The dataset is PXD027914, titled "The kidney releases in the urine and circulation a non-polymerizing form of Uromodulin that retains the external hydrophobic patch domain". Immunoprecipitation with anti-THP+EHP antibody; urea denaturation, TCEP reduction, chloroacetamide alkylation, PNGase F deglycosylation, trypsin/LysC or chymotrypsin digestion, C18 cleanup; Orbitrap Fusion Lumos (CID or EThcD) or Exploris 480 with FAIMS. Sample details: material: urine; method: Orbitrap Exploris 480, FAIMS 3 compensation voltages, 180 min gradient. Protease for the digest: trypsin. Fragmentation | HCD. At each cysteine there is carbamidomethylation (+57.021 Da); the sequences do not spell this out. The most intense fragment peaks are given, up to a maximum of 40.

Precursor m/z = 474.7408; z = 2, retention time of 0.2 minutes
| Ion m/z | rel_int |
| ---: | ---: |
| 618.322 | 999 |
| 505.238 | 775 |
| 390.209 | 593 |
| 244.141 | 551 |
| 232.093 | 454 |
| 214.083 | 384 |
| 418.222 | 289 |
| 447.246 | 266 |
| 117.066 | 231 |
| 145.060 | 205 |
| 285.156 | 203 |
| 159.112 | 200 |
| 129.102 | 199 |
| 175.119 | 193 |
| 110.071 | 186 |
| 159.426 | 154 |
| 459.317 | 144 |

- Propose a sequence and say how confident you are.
  * SGSVIDQSR - 0.99

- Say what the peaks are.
  117.066  a_2
145.060  b_2
175.119  y_1
214.083  b_3-H2O
232.093  b_3
244.141  y_2-H2O
390.209  y_3
505.238  y_4
618.322  y_5

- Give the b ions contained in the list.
  b2 and b3.

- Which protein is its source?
  Uromodulin (UMOD, P07911), residues 589 to 597.